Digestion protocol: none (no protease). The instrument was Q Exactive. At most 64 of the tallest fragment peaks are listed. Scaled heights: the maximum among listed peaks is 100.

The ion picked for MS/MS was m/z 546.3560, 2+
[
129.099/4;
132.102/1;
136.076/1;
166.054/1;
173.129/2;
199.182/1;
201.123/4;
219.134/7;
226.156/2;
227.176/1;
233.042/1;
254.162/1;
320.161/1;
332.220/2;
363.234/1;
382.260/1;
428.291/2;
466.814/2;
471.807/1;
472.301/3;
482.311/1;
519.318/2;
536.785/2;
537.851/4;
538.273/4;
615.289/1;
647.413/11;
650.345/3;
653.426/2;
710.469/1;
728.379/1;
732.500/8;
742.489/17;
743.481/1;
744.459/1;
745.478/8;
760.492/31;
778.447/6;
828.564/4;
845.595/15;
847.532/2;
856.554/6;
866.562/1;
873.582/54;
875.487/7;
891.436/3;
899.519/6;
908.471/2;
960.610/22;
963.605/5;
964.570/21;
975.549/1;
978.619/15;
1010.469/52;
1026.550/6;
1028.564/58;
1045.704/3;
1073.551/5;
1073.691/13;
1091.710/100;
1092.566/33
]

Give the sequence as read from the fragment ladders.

Precursor neutral mass is 1090.697 Da (m/z 546.3560, charge state 2+).

From the C-terminus, the y series, with water plus one proton (19.018) as its origin:
y1 132.102: +113.084 = L/I
y2 219.134: +87.032 = S
y3 332.220: +113.086 = L/I
y? 710.469: +378.249 = residues left unassigned
y? 866.562: +156.093 = R
y? 963.605: +97.043 = P
MH+ exceeds the last y ion by 128.10, corresponding to K

Stepping through the b ions from the N-terminus, beginning from a proton (1.007):
b2 226.156: +225.149 = maybe K + P; order not shown
b3 382.260: +156.104 = R
b4 519.318: +137.058 = H
b5 647.413: +128.095 = K
b6 760.492: +113.079 = L/I
b7 873.582: +113.090 = L/I
b8 960.610: +87.028 = S
Step from the final b ion to the whole peptide (MH+ - H2O): 113.08 = L/I

So the match is KPRHKIISI, and its mass works out to 1090.697 Da. These steps cannot tell L from I.

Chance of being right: 0.99
Matched peaks:
132.102 → y1
201.123 → y2-H2O
219.134 → y2
226.156 → b2
332.220 → y3
382.260 → b3
428.291 → b7-H2O(2+)
471.807 → b8-H2O(2+)
472.301 → b8-NH3(2+)
482.311 → y8(2+)
519.318 → b4
537.851 → p-NH3(2+)
647.413 → b5
710.469 → y6
732.500 → a6
742.489 → b6-H2O
743.481 → b6-NH3
760.492 → b6
856.554 → b7-NH3
866.562 → y7
873.582 → b7
960.610 → b8
963.605 → y8
1091.710 → p